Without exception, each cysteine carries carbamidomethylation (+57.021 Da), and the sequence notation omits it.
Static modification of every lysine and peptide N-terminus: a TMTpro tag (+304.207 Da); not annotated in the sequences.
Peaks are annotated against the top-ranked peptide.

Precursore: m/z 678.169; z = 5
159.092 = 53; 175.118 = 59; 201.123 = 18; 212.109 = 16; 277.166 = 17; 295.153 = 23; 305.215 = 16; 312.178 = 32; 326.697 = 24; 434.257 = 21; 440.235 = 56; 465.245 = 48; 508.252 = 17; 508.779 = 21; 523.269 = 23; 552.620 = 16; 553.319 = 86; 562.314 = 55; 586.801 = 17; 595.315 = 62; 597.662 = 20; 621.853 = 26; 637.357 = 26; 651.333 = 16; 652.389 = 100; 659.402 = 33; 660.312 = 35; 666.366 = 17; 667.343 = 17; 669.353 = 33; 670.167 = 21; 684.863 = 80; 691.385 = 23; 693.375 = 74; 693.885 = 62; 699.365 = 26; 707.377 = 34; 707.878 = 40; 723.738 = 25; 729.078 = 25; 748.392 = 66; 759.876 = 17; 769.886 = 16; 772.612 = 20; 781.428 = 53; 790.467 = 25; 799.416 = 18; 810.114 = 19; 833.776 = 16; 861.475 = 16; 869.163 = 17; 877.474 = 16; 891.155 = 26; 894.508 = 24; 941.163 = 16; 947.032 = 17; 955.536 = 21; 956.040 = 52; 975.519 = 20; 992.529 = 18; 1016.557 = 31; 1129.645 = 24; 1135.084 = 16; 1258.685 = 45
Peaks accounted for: 175.118 -> y1, 312.178 -> y2, 440.235 -> y3, 553.319 -> y4, 277.166 -> y4++, 652.389 -> y5, 326.697 -> y5++, 781.428 -> y6, 894.508 -> y7, 955.536 -> y13++, 637.357 -> y13+++, 434.257 -> b1, 562.314 -> b2, 748.392 -> b3, 861.475 -> b4, 975.519 -> b5, 295.153 -> y2-NH3, 212.109 -> y3-NH3++, 659.402 -> internal PEK, 1016.557 -> internal PEKLED, 159.092 -> immonium W, 305.215 -> whole tag
Top hit: EQWLNNM(ox)QIPEKLEDLEVIQHR [99%]
Modifications: oxidation on M7
Share of listed intensity explained: 42%

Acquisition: Species of origin: Homo sapiens. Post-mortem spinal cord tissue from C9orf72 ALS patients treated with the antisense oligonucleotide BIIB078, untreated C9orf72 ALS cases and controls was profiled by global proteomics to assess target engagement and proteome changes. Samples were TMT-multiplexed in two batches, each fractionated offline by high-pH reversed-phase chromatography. Enzymatic digestion was performed using trypsin. Instrument: Orbitrap Astral (fragmentation by HCD).